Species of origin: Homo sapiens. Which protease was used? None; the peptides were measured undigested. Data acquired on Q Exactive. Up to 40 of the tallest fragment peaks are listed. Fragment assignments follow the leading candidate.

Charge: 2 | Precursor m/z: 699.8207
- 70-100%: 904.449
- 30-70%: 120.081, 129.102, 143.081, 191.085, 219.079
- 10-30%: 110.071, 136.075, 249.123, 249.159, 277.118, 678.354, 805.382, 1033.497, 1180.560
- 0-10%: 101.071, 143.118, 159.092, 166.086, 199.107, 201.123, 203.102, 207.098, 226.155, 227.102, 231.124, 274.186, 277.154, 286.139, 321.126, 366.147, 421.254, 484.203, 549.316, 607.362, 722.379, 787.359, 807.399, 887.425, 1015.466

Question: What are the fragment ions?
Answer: 101.07 -> immonium Q, 120.08 -> immonium F, 191.09 -> a2, 199.11 -> internal EP-CO, 219.08 -> b2, 227.10 -> internal EP, 249.12 -> internal FE-CO, 274.19 -> y2, 277.12 -> internal FE, 366.15 -> b3, 421.25 -> y3, 484.20 -> internal PEEQ, 549.32 -> y4, 678.35 -> y5, 807.40 -> y6, 887.43 -> y7-NH3, 904.45 -> y7, 1033.50 -> y8, 1180.56 -> y9

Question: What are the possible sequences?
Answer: SMFEPEEQFRV (prob. 99%)

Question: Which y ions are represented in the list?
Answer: y2, y3, y4, y5, y6, y7, y8 and y9.

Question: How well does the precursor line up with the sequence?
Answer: Calculated m/z: 699.8216; error: -1.2 ppm.

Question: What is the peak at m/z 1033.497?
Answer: Identity of m/z 1033.497: y8 - the last 8 residues (EPEEQFRV), charge 1+.

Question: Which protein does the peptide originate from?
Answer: Extracellular matrix organizing protein FRAS1 (FRAS1, Q86XX4), residues 2994 to 3004.